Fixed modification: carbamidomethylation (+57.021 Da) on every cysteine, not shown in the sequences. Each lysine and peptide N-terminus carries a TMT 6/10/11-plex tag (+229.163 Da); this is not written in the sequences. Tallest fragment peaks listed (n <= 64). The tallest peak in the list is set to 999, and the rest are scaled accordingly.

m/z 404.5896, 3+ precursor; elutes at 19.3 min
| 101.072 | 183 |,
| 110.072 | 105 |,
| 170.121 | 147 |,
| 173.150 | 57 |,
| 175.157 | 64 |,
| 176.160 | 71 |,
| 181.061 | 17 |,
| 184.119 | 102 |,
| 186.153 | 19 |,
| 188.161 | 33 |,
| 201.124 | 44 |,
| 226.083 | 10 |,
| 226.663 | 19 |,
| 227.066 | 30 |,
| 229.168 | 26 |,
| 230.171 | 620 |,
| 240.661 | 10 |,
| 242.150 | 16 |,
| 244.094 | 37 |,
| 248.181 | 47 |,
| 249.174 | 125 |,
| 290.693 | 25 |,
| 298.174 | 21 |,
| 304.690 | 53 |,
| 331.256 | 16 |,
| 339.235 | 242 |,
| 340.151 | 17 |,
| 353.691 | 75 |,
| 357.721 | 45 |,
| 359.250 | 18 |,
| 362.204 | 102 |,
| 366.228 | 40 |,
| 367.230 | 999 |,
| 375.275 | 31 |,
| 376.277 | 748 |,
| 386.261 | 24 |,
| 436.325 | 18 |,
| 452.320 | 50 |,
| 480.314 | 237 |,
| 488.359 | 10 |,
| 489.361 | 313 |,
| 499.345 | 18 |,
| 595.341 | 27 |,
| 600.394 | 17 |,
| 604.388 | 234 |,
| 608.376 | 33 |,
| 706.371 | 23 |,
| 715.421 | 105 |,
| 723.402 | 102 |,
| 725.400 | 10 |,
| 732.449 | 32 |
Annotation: y1 +K at 376.277, y2 +I at 489.361, y5 +GN[+0.9840]A at 732.449, b1 +H at 367.230, b1^2 at 184.119, b2 +L at 480.314, b2^2 at 240.661, b5 +GN[+0.9840]A at 723.402, b5^2 at 362.204, y1-17 at 359.250, y5-17 at 715.421, b5-17 at 706.371, b5-17^2 at 353.691, a1 at 339.235, a2 at 452.320, int. GN[+0.9840]A at 244.094, immonium H at 110.072, cleaved tag at 230.171
Peptide call: HLGN[+0.9840]AIK - 40% or HLGAN[+0.9840]IK - 30% or anything else - 30%
The peaks leave doubt about the order of one residue pair.

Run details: This sample is of Homo sapiens origin. Sample conditions: run type: fraction series; material: synovial tissue; mixed groups: rheumatoid arthritis pools and osteoarthritis pools; extract: high pH reversed-phase peptide fraction. Protease used: trypsin. Spectra were acquired by HCD fragmentation; the instrument was Q Exactive.